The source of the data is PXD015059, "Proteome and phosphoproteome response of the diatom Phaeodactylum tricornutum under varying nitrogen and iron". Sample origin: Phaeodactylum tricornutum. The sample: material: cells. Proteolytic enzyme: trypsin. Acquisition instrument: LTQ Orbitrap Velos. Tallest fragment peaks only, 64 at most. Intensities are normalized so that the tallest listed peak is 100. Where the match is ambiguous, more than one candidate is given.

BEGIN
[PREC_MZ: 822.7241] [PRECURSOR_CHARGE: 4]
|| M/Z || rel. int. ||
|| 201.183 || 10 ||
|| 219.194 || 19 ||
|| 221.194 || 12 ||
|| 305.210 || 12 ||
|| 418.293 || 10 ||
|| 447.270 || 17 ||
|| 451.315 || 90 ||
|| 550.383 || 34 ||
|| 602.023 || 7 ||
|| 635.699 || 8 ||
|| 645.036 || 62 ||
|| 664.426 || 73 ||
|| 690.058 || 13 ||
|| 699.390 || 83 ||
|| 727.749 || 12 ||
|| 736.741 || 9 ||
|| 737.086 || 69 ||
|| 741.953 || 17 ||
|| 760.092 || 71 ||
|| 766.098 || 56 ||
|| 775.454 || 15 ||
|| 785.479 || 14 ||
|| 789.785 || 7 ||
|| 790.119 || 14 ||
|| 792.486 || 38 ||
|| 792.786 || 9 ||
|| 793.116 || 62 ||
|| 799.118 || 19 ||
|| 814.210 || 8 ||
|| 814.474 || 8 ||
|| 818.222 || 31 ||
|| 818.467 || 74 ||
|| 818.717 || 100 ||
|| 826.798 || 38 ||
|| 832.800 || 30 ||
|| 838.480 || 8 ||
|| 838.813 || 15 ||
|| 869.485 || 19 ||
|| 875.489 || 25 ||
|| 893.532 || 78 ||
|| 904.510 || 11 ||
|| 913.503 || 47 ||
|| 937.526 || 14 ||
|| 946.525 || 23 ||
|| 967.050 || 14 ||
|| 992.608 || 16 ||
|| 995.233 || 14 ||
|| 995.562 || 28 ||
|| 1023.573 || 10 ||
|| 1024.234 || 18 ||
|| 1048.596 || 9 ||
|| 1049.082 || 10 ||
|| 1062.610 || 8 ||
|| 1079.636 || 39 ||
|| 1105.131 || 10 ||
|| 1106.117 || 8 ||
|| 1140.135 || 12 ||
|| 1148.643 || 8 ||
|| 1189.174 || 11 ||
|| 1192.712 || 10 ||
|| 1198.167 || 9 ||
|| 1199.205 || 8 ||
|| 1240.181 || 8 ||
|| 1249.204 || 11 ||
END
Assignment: [iTRAQ8plex]-LGVTFDK[iTRAQ8plex]ISPHEYLSVTQNVK[iTRAQ8plex]
Reliability: confident
Modified residues: an iTRAQ 8-plex tag on the N-terminus, an iTRAQ 8-plex tag on K7 and an iTRAQ 8-plex tag on K21 | Chemical formula: C129[13C]21H243N36[15N]3O42 | Calculated monoisotopic mass: 3286.8693 Da | Intensity explained: 72% | Protein match: Uncharacterized protein (PTTT1_LOCUS32895, A0A8J9X8U2) | Taxon: Phaeodactylum tricornutum | Neutral mass: 3286.867 Da | Order not shown by the fragments: G2-D6, K7-I8, P10-H11
Fragment ions:
m/z 305.210: tag ion
m/z 418.293: b1
m/z 447.270: y5++
m/z 451.315: y1
m/z 550.383: y2
m/z 602.023: b11+++
m/z 645.036: b12+++
m/z 664.426: y3
m/z 699.390: b13+++
m/z 737.086: b14+++
m/z 741.953: b8++
m/z 766.098: b15+++
m/z 775.454: y4-NH3
m/z 785.479: b9++
m/z 792.486: y4
m/z 799.118: b16+++
m/z 818.222: precursor-H2O++++
m/z 818.467: precursor-NH3++++
m/z 818.717: precursor-NH3++++ M+1
m/z 832.800: b17+++
m/z 875.489: b18+++
m/z 893.532: y5
m/z 913.503: b19+++
m/z 937.526: b6
m/z 946.525: b20+++
m/z 967.050: b12++
m/z 992.608: y6
m/z 1048.596: b13++
m/z 1062.610: y7-NH3
m/z 1079.636: y7
m/z 1105.131: b14++
m/z 1140.135: b15-NH3++
m/z 1148.643: b15++
m/z 1189.174: b16-H2O++
m/z 1192.712: y8
m/z 1198.167: b16++
m/z 1240.181: b17-NH3++